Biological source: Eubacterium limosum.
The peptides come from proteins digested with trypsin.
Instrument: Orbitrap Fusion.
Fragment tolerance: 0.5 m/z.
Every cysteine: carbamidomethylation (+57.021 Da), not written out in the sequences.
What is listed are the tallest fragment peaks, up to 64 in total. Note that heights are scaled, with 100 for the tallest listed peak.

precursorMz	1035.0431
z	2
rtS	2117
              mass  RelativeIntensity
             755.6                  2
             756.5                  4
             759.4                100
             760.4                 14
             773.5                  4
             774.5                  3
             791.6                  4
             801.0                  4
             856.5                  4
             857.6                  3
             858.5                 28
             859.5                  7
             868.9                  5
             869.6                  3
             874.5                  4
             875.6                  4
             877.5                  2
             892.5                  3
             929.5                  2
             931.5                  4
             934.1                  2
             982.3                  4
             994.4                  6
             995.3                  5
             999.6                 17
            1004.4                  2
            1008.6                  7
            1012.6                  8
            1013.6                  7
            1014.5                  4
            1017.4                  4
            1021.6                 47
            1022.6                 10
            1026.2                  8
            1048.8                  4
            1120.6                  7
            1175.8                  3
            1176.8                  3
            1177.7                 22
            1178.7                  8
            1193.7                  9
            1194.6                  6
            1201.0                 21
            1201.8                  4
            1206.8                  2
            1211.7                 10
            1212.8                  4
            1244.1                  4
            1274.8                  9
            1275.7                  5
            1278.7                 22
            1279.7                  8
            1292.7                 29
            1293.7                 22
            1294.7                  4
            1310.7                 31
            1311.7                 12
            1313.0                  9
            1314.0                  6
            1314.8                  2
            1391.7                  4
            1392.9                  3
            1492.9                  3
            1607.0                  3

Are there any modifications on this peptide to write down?
The answer is no.

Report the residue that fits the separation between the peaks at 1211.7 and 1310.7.
Difference 99.0, in line with valine (V) (residue mass 99.1).

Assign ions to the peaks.
mz,ion
759.4,y7+
858.5,y8+
1021.6,y9+
1120.6,y10+
1177.7,y11+
1278.7,y12+
1391.7,y13+
1492.9,y14+
1607.0,y15+
877.5,y16++
934.1,y17++
892.5,b8+
1211.7,b11+
1310.7,b12+
773.5,b7-H2O+
874.5,b8-H2O+
931.5,b9-H2O+
1193.7,b11-H2O+
1292.7,b12-H2O+
1026.2,p-H2O++
760.4,y7+ 13C
859.5,y8+ 13C
1022.6,y9+ 13C
1178.7,y11+ 13C
1212.8,b11+ 13C
1279.7,y12+ 13C
1311.7,b12+ 13C
1392.9,y13+ 13C

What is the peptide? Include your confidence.
1. TTIFNTLTGVYVPTEGDIK [99%]

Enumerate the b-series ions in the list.
b8, b11 and b12.

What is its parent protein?
ABC transporter ATP-binding protein (B2M23_08755, A0AAC9QU35), residues 43 to 61.

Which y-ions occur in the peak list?
y7, y8, y9, y10, y11, y12, y13, y14, y15, y16 and y17.